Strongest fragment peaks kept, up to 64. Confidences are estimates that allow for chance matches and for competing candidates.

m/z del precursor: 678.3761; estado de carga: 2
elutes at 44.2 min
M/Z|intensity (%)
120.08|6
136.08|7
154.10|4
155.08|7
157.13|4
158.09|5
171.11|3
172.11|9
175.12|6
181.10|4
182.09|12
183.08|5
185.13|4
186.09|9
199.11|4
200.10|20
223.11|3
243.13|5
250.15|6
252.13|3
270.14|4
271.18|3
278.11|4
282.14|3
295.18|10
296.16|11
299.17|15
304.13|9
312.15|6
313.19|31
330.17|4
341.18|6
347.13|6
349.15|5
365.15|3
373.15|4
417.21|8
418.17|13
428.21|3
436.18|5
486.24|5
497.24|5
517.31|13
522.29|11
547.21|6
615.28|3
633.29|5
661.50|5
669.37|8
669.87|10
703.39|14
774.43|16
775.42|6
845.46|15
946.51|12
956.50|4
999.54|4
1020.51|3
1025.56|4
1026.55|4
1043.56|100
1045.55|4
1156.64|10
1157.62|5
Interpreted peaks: 175.12 is y1 +R; 517.31 is y5; 703.39 is y6 +W; 774.43 is y7 +A; 845.46 is y8 +A; 946.51 is y9 +T; 1043.56 is y10 +P; 522.29 is y10(2+); 1156.64 is y11 +L; 200.10 is b2 +QA; 313.19 is b3 +L; 158.09 is y1-NH3; 271.18 is y2-NH3; 1025.56 is y10-H2O; 1026.55 is y10-NH3; 182.09 is b2-H2O; 183.08 is b2-NH3; 295.18 is b3-H2O; 296.16 is b3-NH3; 172.11 is a2; 669.37 is parent-H2O(2+); 157.13 is internal-AL-CO; 171.11 is internal-PT-CO; 181.10 is internal-PT-H2O; 185.13 is internal-AL; 199.11 is internal-PT; 252.13 is internal-PTA-H2O; 270.14 is internal-PTA; 341.18 is internal-PTAA; 669.87 is parent-H2O(2+)+i
Proposed peptide: QALPTAAWGATLR
Certainty: 99%
Mods: none; Formula: C61H98N18O17; Calculated monoisotopic mass: 1354.7357 Da; Error: +1.4 ppm; Matched intensity: 66%; Bond coverage: 8 of 12; Taxon: Homo sapiens; Neutral mass: 1354.738 Da; Order not shown by the fragments: Q1-A2, G9-L12

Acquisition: Source species: Homo sapiens. Frag. method: HCD.